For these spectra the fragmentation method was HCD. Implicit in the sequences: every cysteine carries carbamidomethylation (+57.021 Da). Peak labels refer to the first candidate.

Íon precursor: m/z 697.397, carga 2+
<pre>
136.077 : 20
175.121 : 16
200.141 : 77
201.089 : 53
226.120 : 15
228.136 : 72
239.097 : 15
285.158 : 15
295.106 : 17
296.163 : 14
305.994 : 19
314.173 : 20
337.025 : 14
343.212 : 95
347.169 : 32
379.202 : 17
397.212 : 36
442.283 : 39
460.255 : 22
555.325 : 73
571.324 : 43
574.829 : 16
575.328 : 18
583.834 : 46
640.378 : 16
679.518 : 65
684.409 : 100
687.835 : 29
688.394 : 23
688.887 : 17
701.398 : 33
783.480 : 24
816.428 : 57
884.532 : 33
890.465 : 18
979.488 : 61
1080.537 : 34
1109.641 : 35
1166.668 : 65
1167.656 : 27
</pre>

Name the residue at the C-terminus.
The residue is arginine (R).

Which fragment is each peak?
175.12: y_1+, 200.14: a_2+, 226.12: int(PQ), 228.14: b_2+, 285.16: b_3+, 343.21: y_3+, 397.21: int(EVPA), 442.28: y_4+, 555.33: y_10++, 571.32: y_5+, 574.83: y_11-H2O++, 575.33: y_11-H2O++ isotope, 583.83: y_11++, 640.38: y_12++, 684.41: y_6+, 688.39: precursor-H2O++, 688.89: precursor-NH3++, 783.48: y_7+, 884.53: y_8+, 1109.64: y_10+, 1166.67: y_11+

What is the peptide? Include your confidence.
* NLGPQTVLEVPAR (99%)